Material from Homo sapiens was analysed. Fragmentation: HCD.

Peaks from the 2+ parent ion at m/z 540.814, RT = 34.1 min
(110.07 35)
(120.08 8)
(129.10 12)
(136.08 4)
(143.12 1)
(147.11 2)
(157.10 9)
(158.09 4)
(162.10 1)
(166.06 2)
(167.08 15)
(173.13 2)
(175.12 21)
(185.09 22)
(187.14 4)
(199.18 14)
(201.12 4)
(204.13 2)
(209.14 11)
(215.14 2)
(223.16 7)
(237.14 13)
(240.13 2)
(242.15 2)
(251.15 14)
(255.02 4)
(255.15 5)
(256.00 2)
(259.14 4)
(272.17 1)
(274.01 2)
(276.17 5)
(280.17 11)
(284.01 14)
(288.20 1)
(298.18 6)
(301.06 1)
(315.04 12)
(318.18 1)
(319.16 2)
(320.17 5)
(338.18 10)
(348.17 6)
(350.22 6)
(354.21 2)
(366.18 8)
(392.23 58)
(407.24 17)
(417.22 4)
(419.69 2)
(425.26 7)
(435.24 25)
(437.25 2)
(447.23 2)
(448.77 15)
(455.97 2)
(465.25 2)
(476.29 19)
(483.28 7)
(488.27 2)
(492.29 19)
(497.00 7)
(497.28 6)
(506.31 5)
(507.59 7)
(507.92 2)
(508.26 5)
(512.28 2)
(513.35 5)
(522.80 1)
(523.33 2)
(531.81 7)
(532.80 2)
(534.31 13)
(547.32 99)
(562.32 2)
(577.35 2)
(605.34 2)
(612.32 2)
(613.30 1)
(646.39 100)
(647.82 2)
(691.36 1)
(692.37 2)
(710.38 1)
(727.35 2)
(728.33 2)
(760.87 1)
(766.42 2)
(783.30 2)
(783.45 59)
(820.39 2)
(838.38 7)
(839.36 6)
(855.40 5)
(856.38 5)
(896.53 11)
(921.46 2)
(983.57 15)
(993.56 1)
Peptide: PSLHVASLTR (99%)
PTMs: none
Formula: C47H81N15O14
Theoretical neutral mass: 1079.6087 Da
Share of listed intensity explained: 76%
Bond coverage: 8 of 9
Source protein: Cyclin-I2 (CCNI2, Q6ZMN8)
Organism: Homo sapiens
Measured neutral mass: 1079.613 Da
Interpreted peaks:
- 110.07: immonium H
- 157.10: a2
- 158.09: y1-NH3
- 167.08: b2-H2O
- 173.13: internal-SL-CO
- 175.12: y1
- 185.09: b2
- 187.14: internal-LT-CO
- 201.12: internal-SL
- 209.14: internal-HV-CO
- 215.14: internal-LT
- 223.16: internal-LH-CO
- 237.14: internal-HV
- 251.15: internal-LH
- 259.14: y2-NH3
- 276.17: y2
- 280.17: b3-H2O
- 298.18: b3
- 320.17: internal-SLH-H2O
- 338.18: internal-SLH
- 350.22: internal-LHV
- 392.23: y7^2
- 407.24: a4
- 417.22: b4-H2O
- 435.24: b4
- 437.25: internal-SLHV
- 448.77: y8^2
- 476.29: y4
- 483.28: y9-H2O^2
- 492.29: y9^2
- 506.31: a5
- 531.81: p-H2O^2
- 534.31: b5
- 547.32: y5
- 577.35: a6
- 605.34: b6
- 646.39: y6
- 766.42: y7-NH3
- 783.45: y7
- 896.53: y8
- 983.57: y9